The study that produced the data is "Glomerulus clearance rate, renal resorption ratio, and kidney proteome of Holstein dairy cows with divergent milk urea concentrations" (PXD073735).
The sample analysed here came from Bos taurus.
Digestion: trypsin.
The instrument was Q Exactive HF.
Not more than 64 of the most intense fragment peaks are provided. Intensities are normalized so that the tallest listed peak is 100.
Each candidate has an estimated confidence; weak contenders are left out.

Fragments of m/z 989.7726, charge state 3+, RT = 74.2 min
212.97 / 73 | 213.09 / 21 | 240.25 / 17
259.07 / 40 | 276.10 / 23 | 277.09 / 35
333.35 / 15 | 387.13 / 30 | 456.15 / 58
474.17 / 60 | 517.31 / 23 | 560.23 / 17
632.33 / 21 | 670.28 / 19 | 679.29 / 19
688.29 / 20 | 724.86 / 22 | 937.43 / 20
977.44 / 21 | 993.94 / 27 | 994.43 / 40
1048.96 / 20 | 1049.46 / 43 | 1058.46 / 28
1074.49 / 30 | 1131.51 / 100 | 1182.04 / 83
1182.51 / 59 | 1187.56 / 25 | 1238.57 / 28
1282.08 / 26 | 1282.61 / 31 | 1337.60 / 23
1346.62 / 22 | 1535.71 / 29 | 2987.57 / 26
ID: EM(+15.99)QSLTFQNC(+71.04)YSGGFLSHW(+31.99)DQLTR (confidence 0.85)
PTMs: oxidation on M2, propionamide on C10 and dioxidation on W19 | Elemental formula: C128H187N35O43S2 | Bond coverage: 12 of 23 | Neutral mass: 2966.296 Da | Residues the ladder does not order: E1-M2, F7-Q8, N9-Y11, G13-F15, S17-W19, Q21-R24
Annotated peaks: 517.31 [y4], 632.33 [y5], 1074.49 [y8], 1187.56 [y9], 724.86 [y12++], 1535.71 [y13], 993.94 [y16++], 1131.51 [y18++], 1182.04 [y19++], 1238.57 [y20++], 1282.08 [y21++], 277.09 [b2], 1048.96 [y17-H2O++], 1049.46 [y17-NH3++], 1337.60 [y22-NH3++], 213.09 [b2-CH4SO], 259.07 [b2-H2O], 387.13 [b3-H2O], 474.17 [b4-H2O], 688.29 [b6-H2O], 276.10 [int M(+15.99)Q]